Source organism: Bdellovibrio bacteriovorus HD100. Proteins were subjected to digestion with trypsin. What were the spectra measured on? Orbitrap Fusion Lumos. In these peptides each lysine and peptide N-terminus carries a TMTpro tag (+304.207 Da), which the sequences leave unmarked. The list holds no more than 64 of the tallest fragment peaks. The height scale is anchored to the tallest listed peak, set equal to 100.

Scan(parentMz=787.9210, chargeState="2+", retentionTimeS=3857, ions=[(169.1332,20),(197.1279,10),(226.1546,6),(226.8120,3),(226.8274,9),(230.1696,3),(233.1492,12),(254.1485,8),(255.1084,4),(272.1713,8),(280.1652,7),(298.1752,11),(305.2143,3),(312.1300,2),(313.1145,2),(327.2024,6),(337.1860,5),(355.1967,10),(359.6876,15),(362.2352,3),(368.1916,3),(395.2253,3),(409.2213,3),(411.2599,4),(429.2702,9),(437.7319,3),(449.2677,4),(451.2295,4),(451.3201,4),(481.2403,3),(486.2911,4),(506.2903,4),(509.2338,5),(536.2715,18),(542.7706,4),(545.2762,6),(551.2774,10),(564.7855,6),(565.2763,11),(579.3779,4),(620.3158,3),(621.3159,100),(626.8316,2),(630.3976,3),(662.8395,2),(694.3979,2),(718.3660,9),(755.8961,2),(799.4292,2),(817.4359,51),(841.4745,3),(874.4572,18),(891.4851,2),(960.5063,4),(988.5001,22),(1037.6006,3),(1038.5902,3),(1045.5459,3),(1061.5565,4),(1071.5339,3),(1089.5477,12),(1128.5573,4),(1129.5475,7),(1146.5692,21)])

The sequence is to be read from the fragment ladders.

Precursor at m/z 787.9210 and 2+, hence neutral mass 1573.827 Da.

y ladder from the C-terminus, baseline water + proton = 19.018:
y2 233.1492: +214.1314 = a gap, perhaps L/I + T
y4 429.2702: +196.1210 = a gap, perhaps P + V
y5 486.2911: +57.0209 = G
The gap from the last y ion to the whole peptide (MH+) is 1088.54, which corresponds to an unassigned stretch

From a start of one proton (1.007), the b ions read from the N-terminal end:
b1 362.2352: +361.2279 = G with the terminal +304.21
b2 449.2677: +87.0325 = S
b3 506.2903: +57.0226 = G
b4 621.3159: +115.0256 = D
b5 718.3660: +97.0501 = P
b6 817.4359: +99.0699 = V
b7 874.4572: +57.0213 = G
b8 988.5001: +114.0429 = N
b9 1089.5477: +101.0476 = T
b10 1146.5692: +57.0215 = G

Result: GSGDPVGNTG<196.1210><214.1314>, incomplete where a mass is shown.

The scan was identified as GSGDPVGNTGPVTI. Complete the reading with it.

196.1210 = PV (calculated 196.121)
214.1314 = TI (calculated 214.132)
Its calculated mass is 1573.827 Da, and the precursor gives 1573.827.

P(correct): 0.99
Explained peaks: 233.1492 (y2); 429.2702 (y4); 486.2911 (y5); 362.2352 (b1); 449.2677 (b2); 506.2903 (b3); 621.3159 (b4); 718.3660 (b5); 817.4359 (b6); 874.4572 (b7); 988.5001 (b8); 1089.5477 (b9); 1146.5692 (b10); 411.2599 (y4-H2O); 799.4292 (b6-H2O); 1071.5339 (b9-H2O); 1128.5573 (b10-H2O); 1129.5475 (b10-NH3); 960.5063 (a8); 1061.5565 (a9); 169.1332 (int PV-CO); 197.1279 (int PV); 254.1485 (int PVG); 280.1652 (int PVT-H2O); 298.1752 (int PVT); 355.1967 (int TGPV); 368.1916 (int PVGN); 305.2143 (intact tag)